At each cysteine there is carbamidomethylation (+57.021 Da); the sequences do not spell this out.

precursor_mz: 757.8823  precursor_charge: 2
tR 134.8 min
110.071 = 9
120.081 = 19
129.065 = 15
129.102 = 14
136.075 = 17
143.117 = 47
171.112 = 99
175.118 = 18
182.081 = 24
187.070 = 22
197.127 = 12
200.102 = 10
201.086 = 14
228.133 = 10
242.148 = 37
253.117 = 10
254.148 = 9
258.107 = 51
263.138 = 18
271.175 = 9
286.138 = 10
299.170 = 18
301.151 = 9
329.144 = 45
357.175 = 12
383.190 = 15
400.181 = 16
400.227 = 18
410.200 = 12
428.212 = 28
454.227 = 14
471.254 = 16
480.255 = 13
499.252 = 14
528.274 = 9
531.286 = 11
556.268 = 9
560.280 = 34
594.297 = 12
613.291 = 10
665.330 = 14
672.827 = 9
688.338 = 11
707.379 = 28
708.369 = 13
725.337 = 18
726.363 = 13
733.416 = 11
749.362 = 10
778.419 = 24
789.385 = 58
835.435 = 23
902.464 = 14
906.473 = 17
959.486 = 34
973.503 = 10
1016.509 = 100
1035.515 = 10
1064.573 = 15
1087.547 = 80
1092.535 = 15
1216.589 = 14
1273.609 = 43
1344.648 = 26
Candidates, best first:
1) VAAGEAGGITQHIGAY, 99%
Mods: none; Molecular formula: C66H103N19O22; Calculated mass: 1513.7525 Da; Precursor error: -1.6 ppm; Backbone bonds with an ion: 13 of 15; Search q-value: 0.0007; Specificity: one end was not made by the enzyme; Order not shown by the fragments: V1-A2, I13-G14
Marked peaks:
110.071 = 9 imm(H)
120.081 = 19 ?
129.065 = 15 int. AG
129.102 = 14 ?
136.075 = 17 imm(Y)
143.117 = 47 a2
171.112 = 99 b2
175.118 = 18 ?
182.081 = 24 y1
187.070 = 22 int. GE
197.127 = 12 ?
200.102 = 10 int. AAG
201.086 = 14 int. EA
228.133 = 10 int. GGI
242.148 = 37 b3
253.117 = 10 y2
254.148 = 9 ?
258.107 = 51 int. AGE
263.138 = 18 ?
271.175 = 9 a4
286.138 = 10 ?
299.170 = 18 b4
301.151 = 9 ?
329.144 = 45 int. AAGE
357.175 = 12 ?
383.190 = 15 ?
400.181 = 16 ?
400.227 = 18 ?
410.200 = 12 b5-H2O
428.212 = 28 b5
454.227 = 14 ?
471.254 = 16 a6
480.255 = 13 int. ITQH
499.252 = 14 b6
528.274 = 9 a7
531.286 = 11 ?
556.268 = 9 b7
560.280 = 34 y5
594.297 = 12 ?
613.291 = 10 b8
665.330 = 14 ?
672.827 = 9 y14++
688.338 = 11 y6
707.379 = 28 ?
708.369 = 13 b9-H2O
725.337 = 18 ?
726.363 = 13 ?
733.416 = 11 ?
749.362 = 10 parent-NH3++
778.419 = 24 ?
789.385 = 58 y7
835.435 = 23 ?
902.464 = 14 y8
906.473 = 17 ?
959.486 = 34 y9
973.503 = 10 ?
1016.509 = 100 y10
1035.515 = 10 ?
1064.573 = 15 ?
1087.547 = 80 y11
1092.535 = 15 b12
1216.589 = 14 y12
1273.609 = 43 y13
1344.648 = 26 y14

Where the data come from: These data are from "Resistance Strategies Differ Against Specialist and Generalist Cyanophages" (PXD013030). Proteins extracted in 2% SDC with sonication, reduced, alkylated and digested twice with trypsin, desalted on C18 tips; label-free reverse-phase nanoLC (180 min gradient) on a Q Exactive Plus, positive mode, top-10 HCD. Sample conditions: organism: Synechococcus; treatment: cyanophage infection. Protein cleavage by trypsin. Fragmentation by HCD.